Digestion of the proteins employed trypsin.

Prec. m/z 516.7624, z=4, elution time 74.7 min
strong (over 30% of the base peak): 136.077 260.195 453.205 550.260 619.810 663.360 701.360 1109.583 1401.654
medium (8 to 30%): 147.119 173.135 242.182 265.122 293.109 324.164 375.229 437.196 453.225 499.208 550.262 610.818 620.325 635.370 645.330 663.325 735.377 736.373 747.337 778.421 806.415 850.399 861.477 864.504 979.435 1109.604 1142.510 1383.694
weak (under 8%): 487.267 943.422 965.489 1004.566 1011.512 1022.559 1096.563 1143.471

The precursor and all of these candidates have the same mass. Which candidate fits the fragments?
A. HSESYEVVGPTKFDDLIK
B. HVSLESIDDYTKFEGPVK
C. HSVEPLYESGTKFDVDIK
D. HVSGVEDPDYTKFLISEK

Answer: C

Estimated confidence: 0.99
Ions assigned:
260.20	y2
375.23	y3
736.37	y6
1022.56	y9
1109.58	y10
619.81	y11^2
701.36	y12^2
806.42	y14^2
324.16	b3
453.21	b4
550.26	b5
550.26	b10^2
610.82	y11-H2O^2
1383.69	y12-H2O
645.33	b6-H2O
136.08	imm(Y)